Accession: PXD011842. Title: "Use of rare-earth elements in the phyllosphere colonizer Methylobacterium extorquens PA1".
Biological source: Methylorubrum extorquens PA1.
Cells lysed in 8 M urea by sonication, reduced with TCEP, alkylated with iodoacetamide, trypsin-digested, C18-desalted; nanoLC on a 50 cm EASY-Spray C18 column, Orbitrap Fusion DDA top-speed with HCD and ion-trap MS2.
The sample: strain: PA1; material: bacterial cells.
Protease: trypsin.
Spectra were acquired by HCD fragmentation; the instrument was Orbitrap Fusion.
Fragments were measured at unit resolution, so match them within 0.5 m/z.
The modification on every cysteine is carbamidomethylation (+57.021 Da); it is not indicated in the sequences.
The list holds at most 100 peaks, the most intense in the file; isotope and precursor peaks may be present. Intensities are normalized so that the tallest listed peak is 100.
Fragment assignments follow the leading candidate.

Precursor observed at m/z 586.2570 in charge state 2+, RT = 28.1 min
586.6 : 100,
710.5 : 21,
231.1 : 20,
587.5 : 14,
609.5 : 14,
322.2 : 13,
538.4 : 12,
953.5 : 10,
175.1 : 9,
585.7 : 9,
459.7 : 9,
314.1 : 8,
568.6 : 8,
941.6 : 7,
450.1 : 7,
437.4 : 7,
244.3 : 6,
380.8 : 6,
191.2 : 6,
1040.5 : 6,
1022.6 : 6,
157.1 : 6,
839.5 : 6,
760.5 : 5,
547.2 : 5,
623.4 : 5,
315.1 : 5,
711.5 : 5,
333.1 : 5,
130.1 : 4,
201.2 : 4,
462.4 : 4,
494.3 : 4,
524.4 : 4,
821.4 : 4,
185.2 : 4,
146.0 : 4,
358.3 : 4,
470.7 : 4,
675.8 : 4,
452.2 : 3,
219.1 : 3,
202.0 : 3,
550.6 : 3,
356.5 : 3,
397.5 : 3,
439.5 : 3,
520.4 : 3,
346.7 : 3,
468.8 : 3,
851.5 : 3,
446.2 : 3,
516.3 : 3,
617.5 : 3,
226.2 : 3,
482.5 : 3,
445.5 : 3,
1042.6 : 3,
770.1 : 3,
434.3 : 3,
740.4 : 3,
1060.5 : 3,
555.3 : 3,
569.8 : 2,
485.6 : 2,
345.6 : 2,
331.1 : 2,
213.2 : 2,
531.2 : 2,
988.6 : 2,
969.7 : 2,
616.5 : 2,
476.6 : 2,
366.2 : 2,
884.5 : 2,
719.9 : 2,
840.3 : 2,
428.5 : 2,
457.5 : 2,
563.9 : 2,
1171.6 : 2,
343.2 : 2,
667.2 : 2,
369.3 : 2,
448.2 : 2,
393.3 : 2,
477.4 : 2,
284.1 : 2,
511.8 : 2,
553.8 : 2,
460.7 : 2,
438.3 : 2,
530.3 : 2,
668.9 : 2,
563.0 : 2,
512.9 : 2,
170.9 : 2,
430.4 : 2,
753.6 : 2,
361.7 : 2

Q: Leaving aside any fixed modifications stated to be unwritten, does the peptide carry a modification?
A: No reportable modification.

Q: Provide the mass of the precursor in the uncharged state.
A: That works out to 1170.499 Da: (m/z − 1.00728) × 2.

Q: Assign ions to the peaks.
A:
175.1	y1+
437.4	y3+
538.4	y4+
609.5	y5+
710.5	y6+
839.5	y7+
953.5	y8+
1040.5	y9+
219.1	b2+
333.1	b3+
462.4	b4+
201.2	b2-H2O+
191.2	a2+
434.3	a4+
438.3	y3+ M+1
711.5	y6+ M+1
840.3	y7+ M+1

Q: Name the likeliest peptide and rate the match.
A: {"MSNETATFDR": "99%"}

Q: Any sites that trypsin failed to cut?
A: Zero.

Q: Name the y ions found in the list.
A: y1, y3, y4, y5, y6, y7, y8 and y9.

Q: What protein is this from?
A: Acyl carrier protein (acpXL, A0A1S1P5J8), residues 1 to 10.

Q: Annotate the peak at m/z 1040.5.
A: The peak at m/z 1040.5 is y9+: the last 9 residues (SNETATFDR), charge 1+.